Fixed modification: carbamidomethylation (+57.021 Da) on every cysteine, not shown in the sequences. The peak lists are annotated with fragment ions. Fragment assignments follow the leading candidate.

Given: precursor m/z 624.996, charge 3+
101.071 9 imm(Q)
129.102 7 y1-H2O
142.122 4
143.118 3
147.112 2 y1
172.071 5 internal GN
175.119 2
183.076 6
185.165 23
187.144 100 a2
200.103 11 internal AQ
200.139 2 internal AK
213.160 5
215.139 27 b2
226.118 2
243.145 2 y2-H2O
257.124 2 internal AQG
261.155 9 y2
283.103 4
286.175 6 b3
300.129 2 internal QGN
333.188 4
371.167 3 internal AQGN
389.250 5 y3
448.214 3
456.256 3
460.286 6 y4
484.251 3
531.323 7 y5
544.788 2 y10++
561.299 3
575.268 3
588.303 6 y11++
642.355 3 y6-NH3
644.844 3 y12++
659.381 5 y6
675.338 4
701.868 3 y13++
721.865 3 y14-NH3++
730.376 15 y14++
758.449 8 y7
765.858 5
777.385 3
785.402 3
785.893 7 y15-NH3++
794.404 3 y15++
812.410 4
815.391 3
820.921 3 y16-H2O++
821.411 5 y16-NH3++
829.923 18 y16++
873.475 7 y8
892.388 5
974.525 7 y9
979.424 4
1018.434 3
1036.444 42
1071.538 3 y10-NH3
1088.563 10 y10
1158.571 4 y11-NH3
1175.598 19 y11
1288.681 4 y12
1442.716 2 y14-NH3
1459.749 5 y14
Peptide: TIAQGNLSNTDVQAAKNK [very strong, 99%]
Modified residues: none | Calculated mass: 1871.9701 Da | Intensity explained: 71% | Cleavages seen: 16 of 17 | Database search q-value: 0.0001 | Protein match: Cytochrome b-c1 complex subunit 2, mitochondrial (UQCRC2, P22695) | Position in protein: 360-377 | Organism: Homo sapiens
Looks chimeric with: VIGSGCNLDSAR (2+, m/z 624.80): 175.119 (y1), 213.160 (b2), 333.188 (y3), 448.214 (y4), 561.299 (y5), 675.338 (y6), 892.388 (y8), 979.424 (y9), 1036.444 (y10)

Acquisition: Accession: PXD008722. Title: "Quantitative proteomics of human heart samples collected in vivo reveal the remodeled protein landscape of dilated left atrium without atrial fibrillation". The biological material was derived from Homo sapiens. Recorded for this sample: material: right atrium biopsy; clinical group: mitral valve regurgitation; fraction: 3. Proteolysis: trypsin. Which instrument and fragmentation? Q Exactive and HCD.